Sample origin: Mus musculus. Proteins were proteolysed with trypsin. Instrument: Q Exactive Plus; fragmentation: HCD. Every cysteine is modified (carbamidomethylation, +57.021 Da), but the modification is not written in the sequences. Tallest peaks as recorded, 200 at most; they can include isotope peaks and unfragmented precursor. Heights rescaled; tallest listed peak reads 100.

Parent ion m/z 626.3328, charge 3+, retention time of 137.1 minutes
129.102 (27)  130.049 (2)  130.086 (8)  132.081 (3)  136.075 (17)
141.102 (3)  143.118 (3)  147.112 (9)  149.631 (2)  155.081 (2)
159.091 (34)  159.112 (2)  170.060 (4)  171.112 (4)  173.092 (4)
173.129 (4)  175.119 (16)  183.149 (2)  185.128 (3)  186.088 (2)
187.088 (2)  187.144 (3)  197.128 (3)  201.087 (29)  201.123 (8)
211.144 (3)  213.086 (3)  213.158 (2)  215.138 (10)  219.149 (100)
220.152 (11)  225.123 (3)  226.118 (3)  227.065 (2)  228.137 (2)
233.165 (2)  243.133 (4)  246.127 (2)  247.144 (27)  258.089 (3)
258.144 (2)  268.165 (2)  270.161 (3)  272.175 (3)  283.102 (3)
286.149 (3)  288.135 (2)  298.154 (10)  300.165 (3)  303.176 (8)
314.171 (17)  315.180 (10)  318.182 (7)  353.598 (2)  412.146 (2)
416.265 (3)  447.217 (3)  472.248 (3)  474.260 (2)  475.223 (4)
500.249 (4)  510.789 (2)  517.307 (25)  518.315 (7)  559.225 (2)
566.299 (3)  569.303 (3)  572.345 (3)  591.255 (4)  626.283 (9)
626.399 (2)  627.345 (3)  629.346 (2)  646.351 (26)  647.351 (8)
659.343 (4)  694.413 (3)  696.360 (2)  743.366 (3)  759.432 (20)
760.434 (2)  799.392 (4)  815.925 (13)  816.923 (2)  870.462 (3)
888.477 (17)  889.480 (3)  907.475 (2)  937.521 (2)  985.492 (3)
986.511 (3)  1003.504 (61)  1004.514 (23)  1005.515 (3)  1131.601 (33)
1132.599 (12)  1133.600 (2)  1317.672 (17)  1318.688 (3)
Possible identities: {"FVAELWKDEIQ(deam)TIQR": 0.99}
Mods: deamidation on Q11; Backbone bonds with an ion: 13 of 14; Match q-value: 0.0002; From protein: Myosin-10 (Myh10, Q5SV64); Residues: 624-638; Protein's organism: Mus musculus; Measured neutral mass: 1875.977 Da
Peak identities:
143.118  int. VA-28
159.091  imm W
171.112  int. VA
173.092  int. AE-28
175.119  y1
187.144  int. TI-28
197.128  int. TI-18
201.087  int. AE
215.138  int. TI
219.149  a2
220.152  a2 M+1
225.123  int. EL-18
243.133  int. EL
247.144  b2
286.149  y2-17
303.176  y2
314.171  int. AEL
315.180  int. WK
318.182  b3
416.265  y3
447.217  b4
500.249  int. AELW
517.307  y4
518.315  y4 M+1
566.299  y9(2+)
646.351  y5
647.351  y5 M+1
659.343  y10(2+)
759.432  y6
760.434  y6 M+1
815.925  y13(2+)
870.462  y7-18
888.477  y7
889.480  y7 M+1
985.492  y8-18
1003.504  y8
1004.514  y8 M+1
1005.515  y8 M+2
1131.601  y9
1132.599  y9 M+1
1133.600  y9 M+2
1317.672  y10